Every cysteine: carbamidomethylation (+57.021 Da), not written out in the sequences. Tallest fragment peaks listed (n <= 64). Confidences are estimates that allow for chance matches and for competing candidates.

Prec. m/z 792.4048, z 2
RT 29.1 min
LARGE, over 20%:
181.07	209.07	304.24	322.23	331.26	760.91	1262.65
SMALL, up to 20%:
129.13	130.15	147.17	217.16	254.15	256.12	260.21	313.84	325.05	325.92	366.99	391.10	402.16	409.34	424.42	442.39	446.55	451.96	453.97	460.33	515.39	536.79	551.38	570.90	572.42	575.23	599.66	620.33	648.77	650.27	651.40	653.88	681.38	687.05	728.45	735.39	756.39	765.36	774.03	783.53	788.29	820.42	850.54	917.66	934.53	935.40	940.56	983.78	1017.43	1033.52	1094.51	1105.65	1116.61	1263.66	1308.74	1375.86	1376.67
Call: HAISAAVNGSTDEALK
Confidence in the match: 0.99
PTMs: none
Formula: C66H110N20O25
Calculated mass: 1582.7951 Da
Cleavages seen: 11 of 15
Protein: Glucosidase (MSMEG_0502, A0QPS6)
Residues: 404-419
Taxon: Mycolicibacterium smegmatis
Order taken from the database: H1-A2, G9-T11
Fragment ions: 129.13 y(1)-H2O | 147.17 y(1) | 181.07 a(2) | 209.07 b(2) | 260.21 y(2) | 304.24 b(3)-H2O | 322.23 b(3) | 331.26 y(3) | 409.34 b(4) | 442.39 y(4)-H2O | 460.33 y(4) | 551.38 b(6) | 575.23 y(5) | 650.27 b(7) | 783.53 prec-H2O++ | 820.42 y(8) | 934.53 y(9) | 935.40 y(9) M+1 | 1033.52 y(10) | 1262.65 y(13) | 1263.66 y(13) M+1 | 1375.86 y(14) | 1376.67 y(14) M+1

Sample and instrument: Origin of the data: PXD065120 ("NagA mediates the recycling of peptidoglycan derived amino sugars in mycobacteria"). organism=Mycolicibacterium smegmatis. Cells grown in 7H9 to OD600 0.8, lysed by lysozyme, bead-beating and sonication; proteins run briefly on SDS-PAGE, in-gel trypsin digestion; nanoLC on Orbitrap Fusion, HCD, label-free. Sample conditions: material: whole cells; medium: Middlebrook 7H9; time: mid-exponential phase (OD600 0.8); genotype: wild type. Protease used: trypsin. Which instrument? Orbitrap Fusion. Fragments were measured at unit resolution, so match them within 0.5 m/z.